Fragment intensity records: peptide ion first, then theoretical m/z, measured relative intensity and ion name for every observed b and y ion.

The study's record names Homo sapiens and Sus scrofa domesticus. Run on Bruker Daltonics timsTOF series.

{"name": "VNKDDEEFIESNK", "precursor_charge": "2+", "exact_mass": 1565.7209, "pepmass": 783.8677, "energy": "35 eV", "MZ": [261.156, 342.214, 348.188, 457.241, 477.230, 572.267, 590.314, 701.310, 830.353, 1090.505, 1110.495], "RelativeIntensity": [9, 100, 67, 54, 39, 37, 38, 35, 47, 54, 53], "assignment": ["y2+", "b3+", "y3+", "b4+", "y4+", "b5+", "y5+", "b6+", "b7+", "b9+", "y9+"]}

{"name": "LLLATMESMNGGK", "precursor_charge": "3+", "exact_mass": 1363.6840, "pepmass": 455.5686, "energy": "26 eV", "MZ": [227.175, 261.156, 340.259, 411.297, 506.239, 512.344, 593.271, 722.314], "RelativeIntensity": [100, 53, 42, 65, 34, 27, 43, 55], "assignment": ["b2+", "y3+", "b3+", "b4+", "y5+", "b5+", "y6+", "y7+"]}

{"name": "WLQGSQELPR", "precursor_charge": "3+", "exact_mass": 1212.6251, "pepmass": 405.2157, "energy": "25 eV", "MZ": [272.172, 385.256, 428.229, 485.251, 514.298, 572.283, 642.357, 700.341, 729.389, 786.410], "RelativeIntensity": [99, 100, 32, 29, 87, 39, 38, 18, 26, 23], "assignment": ["y2+", "y3+", "b3+", "b4+", "y4+", "b5+", "y5+", "b6+", "y6+", "y7+"]}

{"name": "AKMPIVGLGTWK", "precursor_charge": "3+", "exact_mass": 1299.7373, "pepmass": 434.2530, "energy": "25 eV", "MZ": [331.180, 331.187, 428.233, 434.240, 491.261, 541.317, 604.345, 661.367, 697.407, 760.435, 810.491], "RelativeIntensity": [88, 100, 65, 64, 90, 28, 52, 76, 31, 22, 40], "assignment": ["b3+", "y6++", "b4+", "y3+", "y4+", "b5+", "y5+", "y6+", "b7+", "y7+", "b8+"]}

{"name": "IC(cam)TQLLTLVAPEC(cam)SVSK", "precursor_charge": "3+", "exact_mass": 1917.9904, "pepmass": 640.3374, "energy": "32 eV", "MZ": [403.689, 420.245, 439.208, 503.228, 580.276, 616.312, 709.319, 729.396, 806.371, 830.444, 877.408, 943.528, 976.477, 1089.561], "RelativeIntensity": [80, 34, 56, 21, 48, 54, 58, 84, 90, 24, 61, 100, 81, 61], "assignment": ["y7++", "y4+", "y8++", "b4+", "y5+", "b5+", "y6+", "b6+", "y7+", "b7+", "y8+", "b8+", "y9+", "y10+"]}

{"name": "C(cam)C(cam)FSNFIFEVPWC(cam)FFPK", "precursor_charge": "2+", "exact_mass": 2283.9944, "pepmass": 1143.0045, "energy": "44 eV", "MZ": [391.234, 555.169, 669.212, 698.333, 816.280, 929.364, 981.465, 1076.433, 1080.534, 1205.475, 1304.544, 1356.645, 1469.729], "RelativeIntensity": [91, 71, 62, 68, 71, 81, 62, 91, 72, 52, 13, 100, 13], "assignment": ["y3+", "b4+", "b5+", "y5+", "b6+", "b7+", "y7+", "b8+", "y8+", "b9+", "b10+", "y10+", "y11+"]}

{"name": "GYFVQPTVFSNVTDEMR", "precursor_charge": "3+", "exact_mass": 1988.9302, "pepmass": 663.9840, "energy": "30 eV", "MZ": [368.160, 435.202, 467.229, 549.748, 550.229, 595.287, 651.277, 698.332, 750.345, 793.388, 864.388, 885.430, 892.456, 951.420, 1098.488, 1197.557, 1298.604], "RelativeIntensity": [43, 50, 39, 48, 37, 49, 100, 36, 37, 25, 28, 48, 27, 25, 32, 28, 31], "assignment": ["b3+", "y3+", "b4+", "y9++", "y4+", "b5+", "y5+", "y12++", "y6+", "b7+", "y7+", "y15++", "b8+", "y8+", "y9+", "y10+", "y11+"]}

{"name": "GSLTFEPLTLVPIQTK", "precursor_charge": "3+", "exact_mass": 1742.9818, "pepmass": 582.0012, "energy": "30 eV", "MZ": [489.303, 586.356, 685.424, 732.356, 798.508, 899.556, 946.488], "RelativeIntensity": [70, 93, 100, 84, 47, 91, 36], "assignment": ["y4+", "y5+", "y6+", "b7+", "y7+", "y8+", "b9+"]}

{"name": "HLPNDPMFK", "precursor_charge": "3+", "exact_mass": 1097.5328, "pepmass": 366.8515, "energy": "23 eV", "MZ": [251.150, 294.181, 376.176, 425.222, 462.246, 522.274, 577.273, 637.301, 805.366], "RelativeIntensity": [95, 76, 41, 66, 100, 93, 70, 53, 31], "assignment": ["b2+", "y2+", "y6++", "y3+", "b4+", "y4+", "b5+", "y5+", "b7+"]}

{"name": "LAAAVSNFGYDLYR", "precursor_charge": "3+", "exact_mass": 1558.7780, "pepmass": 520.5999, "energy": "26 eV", "MZ": [327.203, 426.271, 451.266, 467.227, 513.303, 566.293, 627.346, 729.357, 786.378, 831.436, 933.446, 1233.590], "RelativeIntensity": [6, 29, 20, 41, 61, 48, 55, 35, 100, 19, 32, 14], "assignment": ["b4+", "b5+", "y3+", "y7++", "b6+", "y4+", "b7+", "y5+", "y6+", "b9+", "y7+", "y10+"]}